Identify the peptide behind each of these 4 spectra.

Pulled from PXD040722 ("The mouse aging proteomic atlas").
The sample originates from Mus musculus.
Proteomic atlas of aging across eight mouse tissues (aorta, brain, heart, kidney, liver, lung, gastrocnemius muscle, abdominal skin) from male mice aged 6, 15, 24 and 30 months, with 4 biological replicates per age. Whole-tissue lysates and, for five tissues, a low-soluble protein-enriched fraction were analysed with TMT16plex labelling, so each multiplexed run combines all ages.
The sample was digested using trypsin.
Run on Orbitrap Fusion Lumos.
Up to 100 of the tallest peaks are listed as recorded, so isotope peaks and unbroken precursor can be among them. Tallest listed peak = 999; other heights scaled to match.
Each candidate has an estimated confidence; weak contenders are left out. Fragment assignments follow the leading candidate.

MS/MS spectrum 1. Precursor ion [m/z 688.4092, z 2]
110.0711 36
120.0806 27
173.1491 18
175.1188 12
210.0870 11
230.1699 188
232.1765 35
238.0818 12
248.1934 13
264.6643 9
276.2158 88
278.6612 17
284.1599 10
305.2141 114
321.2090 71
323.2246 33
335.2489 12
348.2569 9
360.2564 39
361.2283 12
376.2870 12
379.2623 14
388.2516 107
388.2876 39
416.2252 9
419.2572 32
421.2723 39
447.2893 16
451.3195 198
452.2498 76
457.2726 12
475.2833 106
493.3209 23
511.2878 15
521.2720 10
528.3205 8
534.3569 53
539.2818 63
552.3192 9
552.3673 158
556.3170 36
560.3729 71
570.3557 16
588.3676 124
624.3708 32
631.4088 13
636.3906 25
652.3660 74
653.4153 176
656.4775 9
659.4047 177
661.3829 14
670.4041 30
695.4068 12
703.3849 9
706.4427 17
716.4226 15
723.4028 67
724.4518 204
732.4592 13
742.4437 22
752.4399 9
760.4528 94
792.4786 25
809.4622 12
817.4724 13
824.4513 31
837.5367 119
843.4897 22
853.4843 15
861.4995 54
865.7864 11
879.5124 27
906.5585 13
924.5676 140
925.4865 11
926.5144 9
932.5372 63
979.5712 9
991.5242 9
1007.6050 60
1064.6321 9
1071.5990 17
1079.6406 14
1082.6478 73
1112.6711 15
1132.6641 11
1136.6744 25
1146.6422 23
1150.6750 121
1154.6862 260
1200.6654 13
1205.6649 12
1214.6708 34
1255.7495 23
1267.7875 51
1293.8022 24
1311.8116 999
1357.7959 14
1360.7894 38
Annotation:
451.3195	y1
552.3673	y2
653.4153	y3
724.4518	y4
837.5367	y5
924.5676	y6
452.2498	b1
539.2818	b2
652.3660	b3
723.4028	b4
824.4513	b5
534.3569	y2-H2O
636.3906	y3-NH3
706.4427	y4-H2O
906.5585	y6-H2O
475.2833	b2-CH4SO
521.2720	b2-H2O
588.3676	b3-CH4SO
659.4047	b4-CH4SO
760.4528	b5-CH4SO
861.4995	b6-CH4SO
511.2878	a2
624.3708	a3
695.4068	a4
305.2141	whole tag
ID: (tmtpro)-M(ox)SIATTK(tmtpro) (0.99)

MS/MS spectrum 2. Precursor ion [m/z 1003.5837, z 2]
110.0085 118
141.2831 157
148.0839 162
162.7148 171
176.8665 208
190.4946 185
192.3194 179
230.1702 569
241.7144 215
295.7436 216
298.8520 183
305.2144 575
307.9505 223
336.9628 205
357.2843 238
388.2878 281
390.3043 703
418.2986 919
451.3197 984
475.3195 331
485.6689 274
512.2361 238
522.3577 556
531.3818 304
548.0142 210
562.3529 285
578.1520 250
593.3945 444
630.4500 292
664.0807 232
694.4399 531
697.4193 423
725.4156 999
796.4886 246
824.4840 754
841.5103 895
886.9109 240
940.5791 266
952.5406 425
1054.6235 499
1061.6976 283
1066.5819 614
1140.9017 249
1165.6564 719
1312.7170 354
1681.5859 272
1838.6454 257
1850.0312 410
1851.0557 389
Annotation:
451.3197	y1
522.3577	y2
593.3945	y3
694.4399	y4
841.5103	y5
940.5791	y6
1054.6235	y7
418.2986	b1
475.3195	b2
562.3529	b3
725.4156	b4
824.4840	b5
952.5406	b6
1066.5819	b7
1165.6564	b8
1312.7170	b9
390.3043	a1
697.4193	a4
796.4886	a5
305.2144	whole tag
ID: (tmtpro)-LGSYVQNVFTAAK(tmtpro) (0.99)

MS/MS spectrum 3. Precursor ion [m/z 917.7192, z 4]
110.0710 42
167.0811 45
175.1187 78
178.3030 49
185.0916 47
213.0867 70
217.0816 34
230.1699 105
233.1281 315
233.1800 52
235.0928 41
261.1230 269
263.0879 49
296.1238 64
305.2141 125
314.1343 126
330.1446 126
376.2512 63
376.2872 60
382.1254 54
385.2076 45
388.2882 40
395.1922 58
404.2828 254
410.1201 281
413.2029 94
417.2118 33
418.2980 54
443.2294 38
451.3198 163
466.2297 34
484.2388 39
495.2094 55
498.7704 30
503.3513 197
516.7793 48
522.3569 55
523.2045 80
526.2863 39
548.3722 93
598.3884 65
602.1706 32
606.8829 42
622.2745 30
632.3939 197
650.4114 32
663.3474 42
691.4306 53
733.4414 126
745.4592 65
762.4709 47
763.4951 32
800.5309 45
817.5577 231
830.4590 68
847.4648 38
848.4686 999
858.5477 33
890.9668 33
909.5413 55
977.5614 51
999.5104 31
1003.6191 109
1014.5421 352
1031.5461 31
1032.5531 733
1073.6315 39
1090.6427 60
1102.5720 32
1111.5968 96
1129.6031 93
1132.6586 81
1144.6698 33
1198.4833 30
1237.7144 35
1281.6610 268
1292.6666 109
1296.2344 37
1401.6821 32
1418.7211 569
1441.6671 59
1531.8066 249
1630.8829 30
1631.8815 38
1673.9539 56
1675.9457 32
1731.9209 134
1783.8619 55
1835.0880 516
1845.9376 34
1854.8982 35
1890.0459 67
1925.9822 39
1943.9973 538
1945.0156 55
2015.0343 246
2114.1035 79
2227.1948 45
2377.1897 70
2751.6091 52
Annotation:
175.1187	y1
817.5577	y4
1003.6191	y6
1132.6586	y7
1281.6610	y8
1418.7211	y9
1531.8066	y10
1630.8829	y11
1731.9209	y12
1943.9973	y14
2015.0343	y15
2114.1035	y16
2227.1948	y17
404.2828	b1
503.3513	b2
632.3939	b3
733.4414	b4
848.4686	b5
1032.5531	b7
1129.6031	b8
1292.6666	b9
1441.6671	b10
800.5309	y4-NH3
1401.6821	y9-NH3
1925.9822	y14-H2O
999.5104	y15-NH3++
830.4590	b5-H2O
1014.5421	b7-H2O
1111.5968	b8-H2O
376.2872	a1
167.0811	int. PS-H2O
185.0916	int. PS
213.0867	int. DP
217.0816	int. TD
233.1281	int. PY-CO
235.0928	int. C[+45.9877]I-CO
261.1230	int. PY
263.0879	int. C[+45.9877]I
296.1238	int. TDP-H2O
314.1343	int. TDP
410.1201	int. PYC[+45.9877]
413.2029	int. PDTV
523.2045	int. PYC[+45.9877]I
526.2863	int. PDTVI
622.2745	int. PYC[+45.9877]IV
663.3474	int. PDTVIH
110.0710	imm H
305.2141	whole tag
1631.8815	y11 M+1
1945.0156	y14 M+1
ID: [+304.2071]-VVETDPSPYC[+45.9877]IVAPDTVIHC[+45.9877]EGEPIK[+304.2071]R (0.90)

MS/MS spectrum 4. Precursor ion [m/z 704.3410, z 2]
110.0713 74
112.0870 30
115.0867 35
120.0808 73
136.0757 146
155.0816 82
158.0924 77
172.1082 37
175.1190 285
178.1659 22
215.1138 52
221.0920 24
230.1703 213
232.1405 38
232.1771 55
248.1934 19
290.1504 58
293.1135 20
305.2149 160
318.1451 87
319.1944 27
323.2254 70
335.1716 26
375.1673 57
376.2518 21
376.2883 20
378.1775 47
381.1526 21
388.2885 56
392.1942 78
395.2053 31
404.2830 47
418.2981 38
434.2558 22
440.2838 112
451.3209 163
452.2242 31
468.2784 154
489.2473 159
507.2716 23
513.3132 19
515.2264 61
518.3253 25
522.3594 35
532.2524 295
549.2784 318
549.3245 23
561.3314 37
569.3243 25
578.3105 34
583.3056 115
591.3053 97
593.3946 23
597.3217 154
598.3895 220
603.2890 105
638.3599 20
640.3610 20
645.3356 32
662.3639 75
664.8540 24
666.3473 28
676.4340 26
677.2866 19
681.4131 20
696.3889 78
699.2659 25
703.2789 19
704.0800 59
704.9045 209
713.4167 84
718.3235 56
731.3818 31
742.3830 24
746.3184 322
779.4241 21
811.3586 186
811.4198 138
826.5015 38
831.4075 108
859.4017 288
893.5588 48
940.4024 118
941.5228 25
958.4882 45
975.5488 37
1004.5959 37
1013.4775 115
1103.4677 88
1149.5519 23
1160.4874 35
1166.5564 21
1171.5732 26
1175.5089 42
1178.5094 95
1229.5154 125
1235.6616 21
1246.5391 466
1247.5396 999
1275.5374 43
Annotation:
175.1190	y1
232.1405	y2
395.2053	y3
452.2242	y4
549.2784	y5
662.3639	y6
811.3586	y7
940.4024	y8
468.2784	b1
597.3217	b2
746.3184	b3
859.4017	b4
1013.4775	b6
158.0924	y1-NH3
215.1138	y2-NH3
378.1775	y3-NH3
532.2524	y5-NH3
645.3356	y6-NH3
440.2838	a1
569.3243	a2
718.3235	a3
831.4075	a4
318.1451	int. PGY
375.1673	int. PGYG
112.0870	imm R-NH3
136.0757	imm Y
305.2149	whole tag
ID: [+304.2071]-YEC[+45.9877]LPGYGR (0.90)